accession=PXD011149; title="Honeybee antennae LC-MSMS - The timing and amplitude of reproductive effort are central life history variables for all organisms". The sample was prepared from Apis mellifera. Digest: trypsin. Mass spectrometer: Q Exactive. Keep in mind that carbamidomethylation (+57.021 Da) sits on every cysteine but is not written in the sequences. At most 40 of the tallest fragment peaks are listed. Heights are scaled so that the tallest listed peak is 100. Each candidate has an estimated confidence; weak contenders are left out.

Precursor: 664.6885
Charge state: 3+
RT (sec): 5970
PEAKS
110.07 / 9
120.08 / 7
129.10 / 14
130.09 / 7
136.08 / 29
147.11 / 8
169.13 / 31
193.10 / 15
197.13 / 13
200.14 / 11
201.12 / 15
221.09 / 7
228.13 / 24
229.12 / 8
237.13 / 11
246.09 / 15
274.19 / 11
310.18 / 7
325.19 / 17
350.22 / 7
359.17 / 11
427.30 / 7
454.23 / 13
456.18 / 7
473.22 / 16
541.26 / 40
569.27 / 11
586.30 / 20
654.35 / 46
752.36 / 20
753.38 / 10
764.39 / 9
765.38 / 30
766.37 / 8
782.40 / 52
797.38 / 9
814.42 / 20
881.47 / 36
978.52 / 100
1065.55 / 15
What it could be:
#1 LNMNILDLSPVQLSGSYK (0.99)
Formula: C88H146N22O28S; Calculated monoisotopic mass: 1991.0398 Da; Share of listed intensity explained: 84%; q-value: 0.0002; Protein match: Apolipophorins (LOC408961, A0A7M7SQ18); Location: 1766-1783; Species: Apis mellifera
Fragment assignments: [(147.11, "y1"), (310.18, "y2"), (454.23, "y4"), (541.26, "y5"), (654.35, "y6"), (782.40, "y7"), (881.47, "y8"), (978.52, "y9"), (1065.55, "y10"), (228.13, "b2"), (359.17, "b3"), (473.22, "b4"), (586.30, "b5"), (814.42, "b7"), (129.10, "y1-H2O"), (130.09, "y1-NH3"), (764.39, "y7-H2O"), (765.38, "y7-NH3"), (569.27, "b5-NH3"), (797.38, "b7-NH3"), (200.14, "a2"), (169.13, "int(PV-CO)"), (197.13, "int(PV)"), (201.12, "int(LS)"), (229.12, "int(LD)"), (246.09, "int(NM)"), (325.19, "int(PVQ)"), (136.08, "Y immonium")]